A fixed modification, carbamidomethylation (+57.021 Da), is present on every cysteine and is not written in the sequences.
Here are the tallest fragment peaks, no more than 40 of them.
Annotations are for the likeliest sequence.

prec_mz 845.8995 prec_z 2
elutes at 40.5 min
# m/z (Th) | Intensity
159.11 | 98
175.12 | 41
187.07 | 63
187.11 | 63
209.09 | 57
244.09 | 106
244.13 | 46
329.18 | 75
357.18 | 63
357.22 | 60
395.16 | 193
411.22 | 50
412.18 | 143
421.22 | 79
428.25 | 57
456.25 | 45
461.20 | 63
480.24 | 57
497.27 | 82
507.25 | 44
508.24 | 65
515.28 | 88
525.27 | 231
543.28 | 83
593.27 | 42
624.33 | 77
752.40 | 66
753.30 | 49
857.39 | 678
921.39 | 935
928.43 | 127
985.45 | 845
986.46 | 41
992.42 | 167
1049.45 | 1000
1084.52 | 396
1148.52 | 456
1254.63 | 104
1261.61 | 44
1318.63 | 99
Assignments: 175.12 [y1] | 421.22 [y3] | 593.27 [y5] | 753.30 [y6] | 921.39 [y8] | 461.20 [y8^2] | 992.42 [y9] | 1049.45 [y10] | 1148.52 [y11] | 1261.61 [y12] | 1318.63 [y13] | 187.11 [b2] | 244.13 [b3] | 543.28 [b6] | 357.22 [y3-64] | 857.39 [y8-64] | 928.43 [y9-64] | 985.45 [y10-64] | 1084.52 [y11-64] | 412.18 [b5-18] | 525.27 [b6-18] | 624.33 [b7-18] | 752.40 [b9-18] | 159.11 [a2] | 515.28 [a6] | 187.07 [GE internal] | 244.09 [GEG internal] | 357.18 [GEGL internal]
Best match: SVGEGLVGAPACGDVM(+15.99)R
Conf.: 99%
Theoretical neutral mass: 1689.7814 Da | Precursor error: +1.8 ppm | Protein match: Iron-sulfur cluster assembly protein (SMACR_09022, A0A8S8ZZR3) | Location: 64-80 | Residues whose order the peaks leave open: S1-V2, P10-A11, G13-D14, V15-M16

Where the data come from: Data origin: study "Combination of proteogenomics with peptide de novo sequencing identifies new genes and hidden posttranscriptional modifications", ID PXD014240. The sample is from Sordaria macrospora. Conditions of this sample: strain: R19027 (wild type); genotype: wild type; genome: PRJNA391581; material: mycelium; time: 7 days; medium: BMM liquid medium; method: trypsin digestion, pH 8. Proteolysis: trypsin.